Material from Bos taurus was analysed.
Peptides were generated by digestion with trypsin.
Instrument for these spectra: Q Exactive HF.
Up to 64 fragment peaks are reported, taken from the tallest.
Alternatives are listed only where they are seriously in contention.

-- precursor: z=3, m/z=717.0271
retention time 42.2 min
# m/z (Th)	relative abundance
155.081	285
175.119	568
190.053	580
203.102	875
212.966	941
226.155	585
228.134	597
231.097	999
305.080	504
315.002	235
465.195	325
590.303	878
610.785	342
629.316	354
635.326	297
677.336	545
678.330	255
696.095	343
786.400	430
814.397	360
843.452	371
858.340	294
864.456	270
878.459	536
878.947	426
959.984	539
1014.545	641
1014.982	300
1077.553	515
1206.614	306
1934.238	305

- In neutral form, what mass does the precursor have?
  2148.059 Da, obtained as 3 × (m/z − 1.00728).

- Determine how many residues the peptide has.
  19 amino acid residues.

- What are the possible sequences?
  TEYALNSIKTDVHSPGNFR (prob. 0.99)

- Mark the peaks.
  231.097 is b(2); 590.303 is y(5); 203.102 is a(2); 228.134 is LN internal; 175.119 is y(1); 677.336 is y(6); 959.984 is y(17)(2+); 878.459 is y(16)(2+); 786.400 is y(14)(2+); 814.397 is y(7); 629.316 is y(11)(2+); 465.195 is b(4); 155.081 is PG internal

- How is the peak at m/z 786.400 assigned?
  m/z 786.400 represents y(14)(2+), namely the last 14 residues (NSIKTDVHSPGNFR), charge 2+.